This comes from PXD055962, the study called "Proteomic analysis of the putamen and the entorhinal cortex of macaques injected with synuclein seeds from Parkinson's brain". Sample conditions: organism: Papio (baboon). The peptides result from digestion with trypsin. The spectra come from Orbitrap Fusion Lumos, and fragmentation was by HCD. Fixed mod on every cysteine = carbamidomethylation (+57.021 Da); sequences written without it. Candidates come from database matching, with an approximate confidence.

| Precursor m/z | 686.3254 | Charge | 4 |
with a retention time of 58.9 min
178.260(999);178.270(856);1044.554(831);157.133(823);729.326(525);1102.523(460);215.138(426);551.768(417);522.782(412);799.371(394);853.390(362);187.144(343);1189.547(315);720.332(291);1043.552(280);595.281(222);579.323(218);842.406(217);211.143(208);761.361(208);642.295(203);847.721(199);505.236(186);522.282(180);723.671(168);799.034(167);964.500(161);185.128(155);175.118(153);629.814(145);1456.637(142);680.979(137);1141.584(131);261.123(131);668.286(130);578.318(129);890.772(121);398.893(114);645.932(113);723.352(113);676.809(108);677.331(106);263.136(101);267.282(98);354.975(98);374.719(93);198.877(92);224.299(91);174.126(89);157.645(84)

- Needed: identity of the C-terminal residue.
  Arginine, symbol R.

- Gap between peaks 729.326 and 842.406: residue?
  The distance between the peaks is 113.080, which fits the residue mass of leucine or isoleucine (L/I), 113.084.

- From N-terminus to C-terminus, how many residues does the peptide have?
  24 residues in total.

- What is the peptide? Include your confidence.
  {"AIYDIDRPDMISYSPYISHSAGDR": 0.99}

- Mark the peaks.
  m/z 157.133: a2
m/z 175.118: y1
m/z 185.128: b2
m/z 505.236: y5
m/z 551.768: y10^2
m/z 595.281: y11^2
m/z 642.295: y6
m/z 676.809: y12^2
m/z 720.332: y13^2
m/z 729.326: y7
m/z 799.034: y21^3
m/z 799.371: b21^3
m/z 842.406: y8
m/z 853.390: y22^3
m/z 1102.523: y10
m/z 1189.547: y11